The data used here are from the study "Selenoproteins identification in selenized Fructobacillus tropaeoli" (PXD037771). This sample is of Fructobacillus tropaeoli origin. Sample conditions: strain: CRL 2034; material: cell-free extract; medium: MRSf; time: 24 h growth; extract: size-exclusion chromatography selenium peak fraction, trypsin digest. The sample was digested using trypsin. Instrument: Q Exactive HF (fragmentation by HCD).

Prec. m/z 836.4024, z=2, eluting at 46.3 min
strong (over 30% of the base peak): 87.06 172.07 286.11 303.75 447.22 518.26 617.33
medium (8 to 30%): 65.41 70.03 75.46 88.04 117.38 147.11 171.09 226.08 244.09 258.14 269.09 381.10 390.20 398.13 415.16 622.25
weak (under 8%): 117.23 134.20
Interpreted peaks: a1 87.06, y1 147.11, b2 172.07, int(NE-H2O) 226.08, int(NE) 244.09, y2-H2O 258.14, b3-NH3 269.09, b3 286.11, y3 390.20, b4-NH3 398.13, b4 415.16, y4 447.22, y5 518.26, y6 617.33
First choice: NGNEENLANVVAGNEK, probability 99%
Modifications: none
Precursor mass error: +2.5 ppm
Backbone bonds with an ion: 8 of 15
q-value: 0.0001
Neutral mass: 1670.790 Da